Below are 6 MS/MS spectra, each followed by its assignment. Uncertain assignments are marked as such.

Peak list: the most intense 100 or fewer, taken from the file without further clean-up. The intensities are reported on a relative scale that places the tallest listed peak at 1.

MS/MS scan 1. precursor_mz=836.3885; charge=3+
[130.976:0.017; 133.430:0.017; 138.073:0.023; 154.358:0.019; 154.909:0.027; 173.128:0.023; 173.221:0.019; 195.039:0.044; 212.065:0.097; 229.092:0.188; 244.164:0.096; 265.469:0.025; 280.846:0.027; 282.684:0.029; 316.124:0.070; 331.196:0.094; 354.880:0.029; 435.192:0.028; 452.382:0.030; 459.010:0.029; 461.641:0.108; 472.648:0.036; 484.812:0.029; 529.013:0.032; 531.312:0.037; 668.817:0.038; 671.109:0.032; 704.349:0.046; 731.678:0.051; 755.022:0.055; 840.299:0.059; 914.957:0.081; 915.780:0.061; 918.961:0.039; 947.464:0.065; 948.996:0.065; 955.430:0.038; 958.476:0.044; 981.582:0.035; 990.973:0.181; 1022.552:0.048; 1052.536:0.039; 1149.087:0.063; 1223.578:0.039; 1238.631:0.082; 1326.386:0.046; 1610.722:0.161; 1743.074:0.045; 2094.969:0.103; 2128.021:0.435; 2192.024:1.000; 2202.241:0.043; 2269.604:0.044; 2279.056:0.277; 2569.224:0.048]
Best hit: NNSPDSGLISADHM(ox)NPFYSISPK (0.90)
Monoisotopic mass: 2506.1435 Da
Residues whose order the peaks leave open: D5-D12, H13-M14, N15-Y18, S19-I20, P22-K23
Identified fragments: 2192.024 is y20; 2128.021 is y20-CH4SO; 2279.056 is y21; 229.092 is b2; 2094.969 is y19; 212.065 is b2-NH3; 244.164 is y2; 331.196 is y3; 316.124 is b3; 1052.536 is y9; 668.817 is y11++; 531.312 is y5

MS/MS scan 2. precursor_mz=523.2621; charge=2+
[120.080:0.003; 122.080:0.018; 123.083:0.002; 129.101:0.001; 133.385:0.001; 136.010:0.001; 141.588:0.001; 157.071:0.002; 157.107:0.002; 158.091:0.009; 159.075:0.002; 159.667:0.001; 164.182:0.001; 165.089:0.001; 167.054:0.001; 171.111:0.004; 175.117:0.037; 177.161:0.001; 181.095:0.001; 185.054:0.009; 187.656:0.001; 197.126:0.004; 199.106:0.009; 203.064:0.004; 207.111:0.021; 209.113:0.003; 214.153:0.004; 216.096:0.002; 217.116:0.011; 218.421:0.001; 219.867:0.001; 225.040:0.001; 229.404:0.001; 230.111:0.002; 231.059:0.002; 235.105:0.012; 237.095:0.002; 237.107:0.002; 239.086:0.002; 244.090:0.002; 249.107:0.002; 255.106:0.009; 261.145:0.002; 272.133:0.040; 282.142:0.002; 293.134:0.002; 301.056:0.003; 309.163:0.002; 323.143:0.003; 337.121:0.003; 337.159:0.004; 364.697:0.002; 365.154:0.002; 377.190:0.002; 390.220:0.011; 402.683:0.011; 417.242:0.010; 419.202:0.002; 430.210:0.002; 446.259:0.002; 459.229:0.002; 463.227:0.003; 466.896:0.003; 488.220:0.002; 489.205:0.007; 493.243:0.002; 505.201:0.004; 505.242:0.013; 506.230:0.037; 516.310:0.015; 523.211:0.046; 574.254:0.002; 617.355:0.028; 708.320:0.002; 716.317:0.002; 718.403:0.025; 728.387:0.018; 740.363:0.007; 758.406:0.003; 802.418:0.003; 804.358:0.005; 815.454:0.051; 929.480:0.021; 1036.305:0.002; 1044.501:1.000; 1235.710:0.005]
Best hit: DDPTTVIER (0.90)
Monoisotopic mass: 1044.5088 Da
Residues whose order the peaks leave open: I7-E8
Identified fragments: 815.454 is y7; 175.117 is y1; 617.355 is y5; 718.403 is y6; 516.310 is y4; 417.242 is y3; 158.091 is y1-NH3; 203.064 is a2; 231.059 is b2; 157.107 is y1-H2O

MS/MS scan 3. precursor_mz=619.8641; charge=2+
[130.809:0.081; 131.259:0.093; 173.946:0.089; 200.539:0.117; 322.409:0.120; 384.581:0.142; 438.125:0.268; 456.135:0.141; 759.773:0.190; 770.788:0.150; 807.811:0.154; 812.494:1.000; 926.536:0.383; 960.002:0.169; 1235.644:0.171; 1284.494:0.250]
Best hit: AAGINPVALASVR (0.60)
Identified fragments: 812.494 is y8; 926.536 is y9

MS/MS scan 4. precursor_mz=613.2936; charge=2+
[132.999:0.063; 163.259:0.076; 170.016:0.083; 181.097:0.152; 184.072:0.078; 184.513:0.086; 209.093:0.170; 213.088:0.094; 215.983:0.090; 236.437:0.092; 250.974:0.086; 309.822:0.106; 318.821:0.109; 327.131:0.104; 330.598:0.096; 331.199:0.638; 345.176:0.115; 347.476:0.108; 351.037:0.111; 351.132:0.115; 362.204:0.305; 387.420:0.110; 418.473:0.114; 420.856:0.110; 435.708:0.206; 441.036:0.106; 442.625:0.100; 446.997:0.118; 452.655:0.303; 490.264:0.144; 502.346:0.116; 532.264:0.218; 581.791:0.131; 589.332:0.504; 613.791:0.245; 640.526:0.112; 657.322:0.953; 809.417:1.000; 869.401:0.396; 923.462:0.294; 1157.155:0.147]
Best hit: GSGTNGYVQTNK (0.90)
Monoisotopic mass: 1224.5735 Da
Residues whose order the peaks leave open: G1-T4, G6-Y7, T10-K12
Identified fragments: 809.417 is y7; 589.332 is y5; 362.204 is y3; 923.462 is y8; 532.264 is y10-H2O++; 490.264 is y4; 345.176 is y3-NH3; 184.072 is b3-H2O

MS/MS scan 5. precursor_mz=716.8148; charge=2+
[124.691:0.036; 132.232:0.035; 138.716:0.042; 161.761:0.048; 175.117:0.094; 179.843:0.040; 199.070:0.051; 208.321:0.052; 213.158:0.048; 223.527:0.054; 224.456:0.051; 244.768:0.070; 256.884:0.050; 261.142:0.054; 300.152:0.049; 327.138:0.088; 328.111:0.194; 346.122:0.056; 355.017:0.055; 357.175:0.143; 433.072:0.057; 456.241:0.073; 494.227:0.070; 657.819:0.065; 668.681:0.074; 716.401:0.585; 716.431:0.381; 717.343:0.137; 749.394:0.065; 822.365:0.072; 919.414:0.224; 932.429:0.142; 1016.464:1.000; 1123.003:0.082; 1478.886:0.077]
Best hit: DTEAPPGGVDDMTK (0.90)
Monoisotopic mass: 1431.6188 Da
Residues whose order the peaks leave open: D1-E3, G7-D10, D11-K14
Identified fragments: 1016.464 is y10; 919.414 is y9; 328.111 is b3-H2O; 822.365 is y8; 494.227 is y4; 346.122 is b3; 199.070 is b2-H2O

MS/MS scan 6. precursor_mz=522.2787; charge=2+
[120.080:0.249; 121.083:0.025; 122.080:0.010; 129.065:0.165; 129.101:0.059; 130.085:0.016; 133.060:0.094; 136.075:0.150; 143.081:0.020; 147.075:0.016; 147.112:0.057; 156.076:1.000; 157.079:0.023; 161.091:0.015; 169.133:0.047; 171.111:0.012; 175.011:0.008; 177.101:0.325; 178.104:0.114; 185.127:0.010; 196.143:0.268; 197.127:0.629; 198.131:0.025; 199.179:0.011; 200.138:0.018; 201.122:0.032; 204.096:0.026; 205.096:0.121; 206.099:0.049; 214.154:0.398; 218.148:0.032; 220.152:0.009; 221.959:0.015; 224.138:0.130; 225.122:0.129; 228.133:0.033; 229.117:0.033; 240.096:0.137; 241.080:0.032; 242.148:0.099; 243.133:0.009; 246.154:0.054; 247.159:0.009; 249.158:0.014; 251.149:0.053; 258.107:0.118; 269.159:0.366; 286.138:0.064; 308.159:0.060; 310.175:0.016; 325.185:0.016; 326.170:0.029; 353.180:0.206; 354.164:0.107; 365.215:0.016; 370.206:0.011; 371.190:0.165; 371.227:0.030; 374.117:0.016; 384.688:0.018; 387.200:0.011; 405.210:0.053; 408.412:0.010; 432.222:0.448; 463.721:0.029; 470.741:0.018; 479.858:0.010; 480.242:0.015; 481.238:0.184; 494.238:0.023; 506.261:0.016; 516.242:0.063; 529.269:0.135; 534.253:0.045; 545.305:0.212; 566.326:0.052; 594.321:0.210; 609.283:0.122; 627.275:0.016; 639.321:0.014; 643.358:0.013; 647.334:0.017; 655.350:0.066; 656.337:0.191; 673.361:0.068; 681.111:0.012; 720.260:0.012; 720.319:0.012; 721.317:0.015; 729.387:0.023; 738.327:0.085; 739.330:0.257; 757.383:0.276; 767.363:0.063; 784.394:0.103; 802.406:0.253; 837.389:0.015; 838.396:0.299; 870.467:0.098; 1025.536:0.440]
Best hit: QLEQELQR (0.45); alternatively QLEQEIQR (0.45)
The I/L forms fit the peaks equally well.
Identified fragments (top candidate): 214.154 is a2; 802.406 is y6; 545.305 is y4; 353.180 is b3-H2O; 656.337 is y5-NH3; 481.238 is b4-H2O; 371.190 is b3; 224.138 is b2-H2O; 225.122 is b2-NH3; 354.164 is b3-NH3; 784.394 is y6-H2O; 242.148 is b2; 673.361 is y5; 655.350 is y5-H2O

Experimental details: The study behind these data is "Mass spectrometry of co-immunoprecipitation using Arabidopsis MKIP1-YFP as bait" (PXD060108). The sample was taken from Arabidopsis thaliana. Peptides were generated by digestion with trypsin. Spectra from Q Exactive. These are deconvoluted peaks, so an ion of higher charge, the precursor included, can appear at its 1+ m/z.